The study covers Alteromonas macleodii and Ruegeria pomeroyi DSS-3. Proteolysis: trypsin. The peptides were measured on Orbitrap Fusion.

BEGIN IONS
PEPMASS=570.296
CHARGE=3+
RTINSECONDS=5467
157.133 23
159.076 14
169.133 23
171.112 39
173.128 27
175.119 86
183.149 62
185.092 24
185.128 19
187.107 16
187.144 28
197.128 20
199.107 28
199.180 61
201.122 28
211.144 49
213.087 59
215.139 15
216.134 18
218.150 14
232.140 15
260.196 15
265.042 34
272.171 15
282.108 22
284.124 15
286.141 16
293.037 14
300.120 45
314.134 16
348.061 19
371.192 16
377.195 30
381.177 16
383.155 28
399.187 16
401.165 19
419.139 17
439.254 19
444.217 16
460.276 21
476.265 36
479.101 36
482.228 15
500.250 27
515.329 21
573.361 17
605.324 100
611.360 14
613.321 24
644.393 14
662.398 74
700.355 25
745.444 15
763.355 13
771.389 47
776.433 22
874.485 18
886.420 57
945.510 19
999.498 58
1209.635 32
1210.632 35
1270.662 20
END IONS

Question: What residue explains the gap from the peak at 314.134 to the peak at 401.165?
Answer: The step is 87.031; serine (S) has residue mass 87.032 and matches it.

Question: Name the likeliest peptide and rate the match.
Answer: {"TPDSVPLLDASHVAMR": "99%"}

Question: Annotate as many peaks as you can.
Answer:
171.112 a2
175.119 y1
199.107 b2
282.108 PDS-H2O internal
286.141 a3
300.120 PDS internal
314.134 b3
377.195 y3
383.155 b4-H2O
399.187 PDSV internal
401.165 b4
439.254 PLLD internal
476.265 y4
482.228 b5-H2O
500.250 y9^2+
605.324 y11^2+
613.321 y5
700.355 y6
771.389 y7
886.420 y8
999.498 y9
1209.635 y11
1210.632 y11 isotope

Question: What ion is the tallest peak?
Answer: The ion y11^2+ gives the peak at m/z 605.324; it corresponds to the last 11 residues (PLLDASHVAMR), charge 2+.

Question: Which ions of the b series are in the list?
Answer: b2, b3 and b4.